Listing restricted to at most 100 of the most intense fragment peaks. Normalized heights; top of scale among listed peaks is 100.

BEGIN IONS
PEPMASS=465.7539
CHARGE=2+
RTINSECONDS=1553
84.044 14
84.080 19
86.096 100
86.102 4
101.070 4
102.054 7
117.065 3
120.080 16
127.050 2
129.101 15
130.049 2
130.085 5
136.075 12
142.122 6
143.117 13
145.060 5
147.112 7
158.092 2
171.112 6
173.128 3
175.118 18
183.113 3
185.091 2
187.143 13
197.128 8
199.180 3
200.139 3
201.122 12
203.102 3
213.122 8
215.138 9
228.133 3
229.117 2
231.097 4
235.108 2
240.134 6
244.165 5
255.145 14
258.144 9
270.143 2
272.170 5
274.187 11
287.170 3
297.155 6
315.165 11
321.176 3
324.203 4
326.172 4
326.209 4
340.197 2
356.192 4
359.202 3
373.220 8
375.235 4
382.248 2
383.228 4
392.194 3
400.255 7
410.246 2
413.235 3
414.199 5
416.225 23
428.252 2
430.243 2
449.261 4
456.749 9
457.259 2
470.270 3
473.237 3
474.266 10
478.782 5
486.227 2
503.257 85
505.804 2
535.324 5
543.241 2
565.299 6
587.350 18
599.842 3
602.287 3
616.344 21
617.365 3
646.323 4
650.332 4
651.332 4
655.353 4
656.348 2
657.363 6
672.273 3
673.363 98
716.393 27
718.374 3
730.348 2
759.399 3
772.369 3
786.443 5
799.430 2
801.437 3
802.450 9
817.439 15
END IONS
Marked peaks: 86.10 [imm L/I], 117.07 [a2+], 127.05 [b2-H2O+], 143.12 [int GL-CO], 145.06 [b2+], 158.09 [y1-NH3+], 171.11 [int GL], 173.13 [int LS-CO], 175.12 [y1+], 183.11 [int LS-H2O], 185.09 [int SP], 201.12 [int LS], 228.13 [int GLG], 240.13 [b3-H2O+], 255.15 [y2-NH3+], 258.14 [b3+], 272.17 [y2+], 287.17 [a4+], 297.16 [b4-H2O+], 315.17 [b4+], 359.20 [y3+], 400.26 [a5+], 410.25 [b5-H2O+], 413.24 [y9-H2O++], 416.23 [y4+], 428.25 [b5+], 456.75 [precursor-H2O++], 486.23 [y5-NH3+], 503.26 [y5+], 616.34 [y6+], 655.35 [y7-H2O+], 673.36 [y7+], 786.44 [y8+]
Best match: SGLGLSGSPR
Confidence: 99%
Molecular formula: C38H67N13O14
Theoretical neutral mass: 929.4930 Da
Mass error: +0.2 ppm
Intensity explained: 56%
Cleavages seen: 8 of 9
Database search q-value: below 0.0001
Order not fixed by the main ion series: S1-G2

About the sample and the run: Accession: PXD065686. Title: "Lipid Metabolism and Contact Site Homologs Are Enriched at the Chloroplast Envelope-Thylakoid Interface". Source species: Lathyrus oleraceus. Sample conditions: material: chloroplast membrane fraction; extract: sucrose gradient membrane fraction, in-gel tryptic digest. The proteins were cleaved with trypsin. Instrument used: Orbitrap Eclipse.